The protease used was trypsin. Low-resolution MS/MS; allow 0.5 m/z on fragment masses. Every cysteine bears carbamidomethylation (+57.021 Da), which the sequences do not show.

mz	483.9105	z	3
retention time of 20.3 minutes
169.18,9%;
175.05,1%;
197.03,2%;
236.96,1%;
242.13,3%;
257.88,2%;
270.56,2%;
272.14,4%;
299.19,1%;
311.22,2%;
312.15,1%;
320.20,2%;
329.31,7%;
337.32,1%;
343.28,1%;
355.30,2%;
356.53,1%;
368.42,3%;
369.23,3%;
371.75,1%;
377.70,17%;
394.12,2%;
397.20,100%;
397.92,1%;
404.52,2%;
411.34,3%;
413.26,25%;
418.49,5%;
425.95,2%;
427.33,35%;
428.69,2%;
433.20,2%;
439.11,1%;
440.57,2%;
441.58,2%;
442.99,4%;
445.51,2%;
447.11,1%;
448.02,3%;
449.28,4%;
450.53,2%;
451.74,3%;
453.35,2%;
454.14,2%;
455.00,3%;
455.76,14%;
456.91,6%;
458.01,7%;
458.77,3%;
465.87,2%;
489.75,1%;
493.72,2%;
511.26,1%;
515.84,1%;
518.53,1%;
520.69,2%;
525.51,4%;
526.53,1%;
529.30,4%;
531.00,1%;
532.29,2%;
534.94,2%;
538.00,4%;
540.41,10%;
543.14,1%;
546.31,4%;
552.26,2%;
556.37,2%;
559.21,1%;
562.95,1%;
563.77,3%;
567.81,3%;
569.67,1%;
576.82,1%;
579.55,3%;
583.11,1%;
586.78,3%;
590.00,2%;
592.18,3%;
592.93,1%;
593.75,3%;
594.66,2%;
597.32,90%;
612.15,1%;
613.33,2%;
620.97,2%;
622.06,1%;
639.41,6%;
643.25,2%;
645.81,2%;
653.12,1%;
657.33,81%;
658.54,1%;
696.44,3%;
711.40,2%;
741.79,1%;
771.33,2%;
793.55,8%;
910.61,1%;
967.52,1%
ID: RGED[+14.0157]GQPVGGPNPR 0.65; RGE[+14.0157]DGQPVGGPNPR 0.15; R[+14.0157]GEDGQPVGGPNPR 0.10
Too few site-determining ions to place the modification firmly.
Neutral mass: 1448.710 Da
Peak assignments (first sequence): y2+ (272.14), b7++ (377.70), y8++ (397.20), b8++ (427.33), b9++ (455.76), b5+ (529.30), y5+ (540.41), b12++ (590.00), y6+ (597.32), b6+ (657.33), y7+ (696.44), y8+ (793.55)